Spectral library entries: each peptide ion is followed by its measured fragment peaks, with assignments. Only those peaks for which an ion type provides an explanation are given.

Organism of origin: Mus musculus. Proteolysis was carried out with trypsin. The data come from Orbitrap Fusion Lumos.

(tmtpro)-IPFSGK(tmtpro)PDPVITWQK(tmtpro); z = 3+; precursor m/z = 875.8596
418.299(1000) [b1]
390.304(506) [a1]
305.214(437) [intact tag]
1175.709(302) [y7]
451.320(295) [y1]
866.505(271) [y4]
1450.854(261) [b8]
821.484(257) [internal-PFSGK(tmtpro)]
579.378(225) [y2]
765.457(181) [y3]
1238.777(140) [b6]
979.588(108) [y5]
1387.787(91) [y9]
Probability correct: 99%

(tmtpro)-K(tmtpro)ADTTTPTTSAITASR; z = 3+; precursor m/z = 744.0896
1004.536(1000) [y10]
1307.678(538) [y13]
923.579(509) [b3]
1226.721(345) [b6]
175.118(225) [y1]
1125.675(209) [b5]
305.214(190) [intact tag]
907.483(172) [y9]
1105.585(168) [y11]
705.387(159) [y7]
1525.879(152) [b9]
1206.627(146) [y12]
1493.745(134) [y15]
1422.706(112) [y14]
1198.728(107) [a6]
1024.625(106) [b4]
434.234(101) [y4]
1208.708(97) [b6-H2O]
1665.930(90) [b11-H2O]
986.529(89) [y10-H2O]
737.515(87) [b1]
333.187(86) [y3]
618.355(83) [y6]
547.319(79) [y5]
Probability correct: 99%